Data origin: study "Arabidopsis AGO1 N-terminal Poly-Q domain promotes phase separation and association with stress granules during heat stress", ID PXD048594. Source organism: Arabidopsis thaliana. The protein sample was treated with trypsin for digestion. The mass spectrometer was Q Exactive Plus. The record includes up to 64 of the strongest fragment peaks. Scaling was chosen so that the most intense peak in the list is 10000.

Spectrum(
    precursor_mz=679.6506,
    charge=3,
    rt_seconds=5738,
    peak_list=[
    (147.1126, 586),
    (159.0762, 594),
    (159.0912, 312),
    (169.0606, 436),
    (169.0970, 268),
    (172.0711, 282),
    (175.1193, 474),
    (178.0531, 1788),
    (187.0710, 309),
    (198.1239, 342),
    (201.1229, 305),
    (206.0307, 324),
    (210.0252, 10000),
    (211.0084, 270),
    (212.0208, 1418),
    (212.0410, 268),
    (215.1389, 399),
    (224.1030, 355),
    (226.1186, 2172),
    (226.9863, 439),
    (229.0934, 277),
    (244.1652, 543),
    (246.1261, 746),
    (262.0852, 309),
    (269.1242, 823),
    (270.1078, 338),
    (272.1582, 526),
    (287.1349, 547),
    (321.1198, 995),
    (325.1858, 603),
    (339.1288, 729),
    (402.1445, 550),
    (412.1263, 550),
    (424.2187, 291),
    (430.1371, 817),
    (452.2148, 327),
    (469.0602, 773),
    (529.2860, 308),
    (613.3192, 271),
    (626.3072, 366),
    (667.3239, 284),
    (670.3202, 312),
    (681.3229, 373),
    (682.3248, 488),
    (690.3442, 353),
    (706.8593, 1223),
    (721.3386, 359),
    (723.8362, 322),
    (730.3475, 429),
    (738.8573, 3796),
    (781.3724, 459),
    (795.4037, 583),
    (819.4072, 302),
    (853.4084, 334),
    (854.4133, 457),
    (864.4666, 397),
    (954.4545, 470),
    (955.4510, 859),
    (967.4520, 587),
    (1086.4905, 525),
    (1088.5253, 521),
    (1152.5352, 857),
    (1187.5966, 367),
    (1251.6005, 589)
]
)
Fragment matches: 147.1126 is y1 +K | 667.3239 is y5 | 781.3724 is y6 +N | 967.4520 is y7 +W | 1152.5352 is y9 +GQ | 1251.6005 is y10 +V | 626.3072 is y10^2 | 690.3442 is y11^2 +Q | 738.8573 is y12^2 +P | 795.4037 is y13^2 +L | 954.4545 is y16^2 +GTC[+57.0215] | 187.0710 is b2 +EG | 1187.5966 is y10-64 | 706.8593 is y12-64^2 | 730.3475 is y12-17^2 | 169.0606 is b2-18 | 270.1078 is b3-18 | 430.1371 is b4-18 | 159.0762 is a2 | 325.1858 is int. PQV | 159.0912 is W immonium
Peptide call: EGTC[+57.0215]LPQVGQWNMM[+15.9949]NKK (possible, 50%); EGTC[+57.0215]LPQVGQWNM[+15.9949]MNKK (possible, 45%)
These differ only in where the modification sits.